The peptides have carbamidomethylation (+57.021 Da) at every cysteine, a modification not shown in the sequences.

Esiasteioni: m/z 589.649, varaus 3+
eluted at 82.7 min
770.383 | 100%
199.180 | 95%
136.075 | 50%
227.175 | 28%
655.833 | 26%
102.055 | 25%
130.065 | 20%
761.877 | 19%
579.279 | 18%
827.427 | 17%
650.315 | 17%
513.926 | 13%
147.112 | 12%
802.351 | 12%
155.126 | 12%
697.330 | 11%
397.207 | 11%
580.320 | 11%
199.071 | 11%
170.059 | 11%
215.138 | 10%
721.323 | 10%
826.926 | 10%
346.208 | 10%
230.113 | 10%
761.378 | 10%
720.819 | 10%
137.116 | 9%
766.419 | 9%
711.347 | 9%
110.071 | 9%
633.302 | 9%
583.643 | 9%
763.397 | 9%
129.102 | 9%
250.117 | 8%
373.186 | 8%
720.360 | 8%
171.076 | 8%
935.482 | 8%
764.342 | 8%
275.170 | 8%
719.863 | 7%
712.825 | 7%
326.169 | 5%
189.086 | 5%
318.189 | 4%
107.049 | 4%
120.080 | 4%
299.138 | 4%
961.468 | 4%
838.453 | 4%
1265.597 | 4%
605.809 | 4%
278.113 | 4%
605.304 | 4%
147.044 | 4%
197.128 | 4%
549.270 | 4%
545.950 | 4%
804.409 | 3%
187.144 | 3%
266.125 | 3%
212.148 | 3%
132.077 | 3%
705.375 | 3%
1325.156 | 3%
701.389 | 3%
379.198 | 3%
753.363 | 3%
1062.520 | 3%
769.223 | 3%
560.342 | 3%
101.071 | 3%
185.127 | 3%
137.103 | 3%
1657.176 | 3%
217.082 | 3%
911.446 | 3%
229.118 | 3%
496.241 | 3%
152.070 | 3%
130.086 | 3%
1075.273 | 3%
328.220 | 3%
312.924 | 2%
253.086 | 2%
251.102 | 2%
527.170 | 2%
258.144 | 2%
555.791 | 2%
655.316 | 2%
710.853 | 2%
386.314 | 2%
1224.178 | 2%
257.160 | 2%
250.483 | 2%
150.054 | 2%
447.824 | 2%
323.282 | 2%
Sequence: LITQTFSHHNQLAQK picked at isotope +1 (90%)
Elemental formula: C78H124N24O23; Explained intensity: 51%; Protein match: Nuclear migration protein nudC (NUDC, Q9Y266); Taxon: Homo sapiens; Observed mass: 1765.925 Da (M+1 peak)
Peak labels:
m/z 101.071: Imm-Q
m/z 110.071: Imm-H
m/z 120.080: Imm-F
m/z 129.102: y1-H2O
m/z 130.086: y1-NH3
m/z 147.112: y1
m/z 185.127: int LA
m/z 187.144: int IT-CO
m/z 197.128: int IT-H2O
m/z 199.180: a2
m/z 215.138: int IT
m/z 227.175: b2
m/z 230.113: int TQ
m/z 257.160: y2-H2O
m/z 258.144: y2-NH3
m/z 275.170: y2
m/z 328.220: b3
m/z 346.208: y3
m/z 513.926: y13^3
m/z 583.643: p-NH3^3
m/z 605.304: y10^2
m/z 605.809: y10^2 iso1
m/z 655.833: y11^2
m/z 701.389: y6
m/z 710.853: y12-H2O^2
m/z 711.347: y12-NH3^2
m/z 719.863: y12^2
m/z 720.360: y12^2 iso1
m/z 761.378: y13-H2O^2
m/z 761.877: y13-NH3^2
m/z 770.383: y13^2
m/z 826.926: y14^2
m/z 827.427: y14^2 iso1
m/z 838.453: y7

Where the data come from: Species: Homo sapiens. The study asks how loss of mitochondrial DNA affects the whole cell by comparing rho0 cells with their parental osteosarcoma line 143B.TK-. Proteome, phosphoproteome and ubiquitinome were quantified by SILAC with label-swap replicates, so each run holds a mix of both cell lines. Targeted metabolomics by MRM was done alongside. Recorded for this sample: material: cells; strain: 143B.TK- and its rho0 derivative (mixed); method: SILAC labelling, Q Exactive; silac mix: rho0 cells versus parental 143B.TK- cells; fraction: pH 8. Proteolytic enzyme: trypsin. Note that fragmentation was by HCD.